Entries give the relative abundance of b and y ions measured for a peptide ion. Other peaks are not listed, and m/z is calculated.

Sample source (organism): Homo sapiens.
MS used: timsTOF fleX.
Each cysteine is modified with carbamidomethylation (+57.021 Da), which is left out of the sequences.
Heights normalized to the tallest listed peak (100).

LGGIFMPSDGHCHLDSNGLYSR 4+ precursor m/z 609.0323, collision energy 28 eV
341.218=54 <b4>,
425.214=35 <y3>,
595.320=33 <y5>,
758.341=9 <y13++>,
796.395=68 <y7>,
859.371=62 <y15++>,
907.897=99 <y16++>,
911.422=44 <y8>,
973.418=100 <y17++>,
1024.506=27 <y9>,
1046.952=62 <y18++>,
1161.565=58 <y10>

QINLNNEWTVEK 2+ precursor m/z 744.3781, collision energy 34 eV
356.193=93 <b3>,
375.224=83 <y3>,
476.271=55 <y4>,
662.351=49 <y5>,
826.405=57 <b7>,
905.436=68 <y7>,
1019.479=36 <y8>,
1132.563=10 <y9>,
1212.601=42 <b10>,
1246.606=100 <y10>,
1341.643=24 <b11>

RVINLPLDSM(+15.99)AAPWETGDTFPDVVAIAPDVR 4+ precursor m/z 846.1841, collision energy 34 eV
369.261=51 <b3>,
486.267=61 <y4>,
557.304=42 <y5>,
576.325=73 <y11++>,
578.313=55 <b10++>,
596.388=64 <b5>,
613.832=100 <b11++>,
649.350=60 <b12++>,
670.388=59 <y6>,
741.425=37 <y7>,
790.916=26 <b14++>,
840.494=37 <y8>,
939.562=43 <y9>,
994.492=42 <y18++>,
1043.018=34 <y19++>,
1054.589=38 <y10>,
1114.055=39 <y21++>,
1116.044=63 <b20++>,
1222.084=47 <b22++>,
1297.693=40 <b12>,
1321.152=35 <b24++>,
1356.671=45 <b25++>

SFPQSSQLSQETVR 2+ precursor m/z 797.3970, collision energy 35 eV
274.187=61 <y2>,
460.219=46 <b4>,
504.278=63 <y4>,
547.251=46 <b5>,
634.283=35 <b6>,
719.368=61 <y6>,
832.452=22 <y7>,
875.426=40 <b8>,
960.511=36 <y8>,
962.458=18 <b9>,
1047.543=100 <y9>,
1090.516=17 <b10>,
1134.575=50 <y10>,
1219.559=61 <b11>

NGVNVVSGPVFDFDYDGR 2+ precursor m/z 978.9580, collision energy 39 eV
271.140=55 <b3>,
347.167=49 <y3>,
484.251=46 <b5>,
510.231=9 <y4>,
583.320=43 <b6>,
625.258=41 <y5>,
670.352=59 <b7>,
727.373=100 <b8>,
772.326=40 <y6>,
824.426=39 <b9>,
887.353=22 <y7>,
923.495=50 <b10>,
1034.421=42 <y8>,
1230.543=52 <y10>,
1287.564=39 <y11>,
1374.596=8 <y12>,
1447.685=7 <b14>,
1473.664=33 <y13>

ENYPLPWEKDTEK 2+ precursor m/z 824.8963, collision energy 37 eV
407.156=84 <b3>,
617.293=98 <b5>,
620.325=44 <y5>,
935.447=13 <y7>,
1032.500=100 <y8>,
1242.636=83 <y10>,
1272.589=63 <b10>

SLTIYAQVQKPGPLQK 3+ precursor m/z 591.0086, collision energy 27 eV
561.835=89 <y10++>,
597.354=74 <y11++>,
639.382=72 <y6>,
678.885=50 <y12++>,
735.427=99 <y13++>,
785.951=100 <y14++>,
994.604=100 <y9>,
1122.663=80 <y10>

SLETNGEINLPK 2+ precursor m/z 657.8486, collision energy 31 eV
244.166=56 <y2>,
330.166=23 <b3>,
357.250=44 <y3>,
431.214=18 <b4>,
471.293=50 <y4>,
545.257=100 <b5>,
584.377=80 <y5>,
602.278=35 <b6>,
713.419=42 <y6>,
731.321=42 <b7>,
770.441=33 <y7>,
844.405=8 <b8>,
884.484=27 <y8>,
958.448=35 <b9>,
985.531=25 <y9>,
1071.532=7 <b10>,
1114.574=87 <y10>

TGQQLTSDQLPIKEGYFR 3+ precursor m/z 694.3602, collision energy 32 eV
287.135=54 <b3>,
415.194=55 <b4>,
505.277=47 <y8++>,
528.278=30 <b5>,
542.272=44 <y4>,
561.819=67 <y9++>,
625.848=44 <y10++>,
629.325=35 <b6>,
671.315=53 <y5>,
683.362=54 <y11++>,
716.357=45 <b7>,
726.878=39 <y12++>,
777.402=63 <y13++>,
799.410=65 <y6>,
831.384=6 <b8>,
833.944=97 <y14++>,
897.973=100 <y15++>,
912.494=36 <y7>,
959.443=38 <b9>,
962.002=36 <y16++>,
990.513=54 <y17++>,
1009.547=52 <y8>,
1072.527=14 <b10>,
1122.631=26 <y9>

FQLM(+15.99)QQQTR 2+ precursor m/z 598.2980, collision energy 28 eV
276.134=77 <b2>,
276.167=54 <y2>,
389.218=80 <b3>,
404.225=27 <y3>,
532.284=60 <y4>,
536.254=56 <b4>,
660.342=57 <y5>,
792.371=61 <b6>,
807.378=70 <y6>,
920.429=85 <b7>,
920.462=100 <y7>

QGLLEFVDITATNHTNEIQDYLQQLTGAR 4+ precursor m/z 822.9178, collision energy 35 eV
299.171=8 <b3>,
303.178=63 <y3>,
387.217=36 <y7++>,
404.225=13 <y4>,
412.255=28 <b4>,
443.759=34 <y8++>,
517.309=53 <y5>,
541.298=14 <b5>,
582.804=36 <y10++>,
645.368=41 <y6>,
646.833=26 <y11++>,
688.366=17 <b6>,
773.426=58 <y7>,
787.435=20 <b7>,
877.939=19 <b16++>,
886.510=100 <y8>,
902.462=24 <b8>,
942.460=48 <b17++>,
943.971=16 <y16++>,
999.002=21 <b18++>,
1015.546=18 <b9>,
1049.574=11 <y9>,
1063.032=33 <b19++>,
1116.594=33 <b10>,
1120.545=38 <b20++>,
1137.559=14 <y20++>,
1164.601=15 <y10>,
1187.631=36 <b11>,
1202.077=26 <b21++>,
1258.619=27 <b22++>,
1292.659=24 <y11>,
1322.648=29 <b23++>

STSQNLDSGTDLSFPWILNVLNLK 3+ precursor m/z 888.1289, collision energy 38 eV
374.240=31 <y3>,
404.178=10 <b4>,
487.324=34 <y4>,
518.221=20 <b5>,
586.392=12 <y5>,
605.371=100 <y10++>,
631.305=10 <b6>,
678.906=41 <y11++>,
700.435=31 <y6>,
722.422=24 <y12++>,
746.332=25 <b7>,
813.519=35 <y7>,
833.364=18 <b8>,
890.385=17 <b9>,
926.603=20 <y8>,
959.028=9 <y17++>,
991.433=10 <b10>,
1016.541=23 <y18++>,
1106.460=25 <b11>,
1112.683=15 <y9>,
1209.735=24 <y10>,
1219.544=9 <b12>,
1306.576=8 <b13>,
1443.836=17 <y12>,
1453.644=4 <b14>

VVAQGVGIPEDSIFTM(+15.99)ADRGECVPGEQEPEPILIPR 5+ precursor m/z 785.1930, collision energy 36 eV
272.172=55 <y2>,
354.742=87 <y6++>,
385.256=44 <y3>,
398.240=35 <b4>,
419.263=33 <y7++>,
455.261=40 <b5>,
467.790=42 <y8++>,
498.340=19 <y4>,
532.311=44 <y9++>,
554.330=23 <b6>,
611.351=59 <b7>,
611.424=26 <y5>,
708.477=100 <y6>,
724.435=69 <b8>,
737.899=80 <y13++>,
787.433=27 <y14++>,
821.488=29 <b9>,
837.519=48 <y7>,
867.448=45 <y15++>,
934.572=89 <y8>,
1001.999=31 <b19++>,
1030.510=40 <b20++>,
1063.615=25 <y9>,
1095.031=26 <b21++>,
1096.044=36 <y19++>,
1152.589=11 <b12>,
1175.046=56 <b22++>,
1191.673=34 <y10>,
1224.580=38 <b23++>,
1265.674=20 <b13>,
1320.716=22 <y11>,
1412.742=27 <b14>,
1474.790=43 <y13>

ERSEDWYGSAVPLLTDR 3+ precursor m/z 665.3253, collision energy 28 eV
357.711=50 <y6++>,
391.194=43 <y3>,
402.170=29 <b6++>,
483.701=38 <b7++>,
502.226=24 <b4>,
504.278=26 <y4>,
555.728=100 <b9++>,
591.247=34 <b10++>,
617.253=29 <b5>,
617.362=16 <y5>,
640.781=32 <b11++>,
714.414=81 <y6>,
802.391=24 <b14++>,
803.332=26 <b6>,
813.483=29 <y7>,
884.520=24 <y8>,
966.395=25 <b7>,
971.552=33 <y9>,
1023.417=15 <b8>,
1028.573=22 <y10>,
1110.449=11 <b9>,
1181.486=39 <b10>,
1280.554=20 <b11>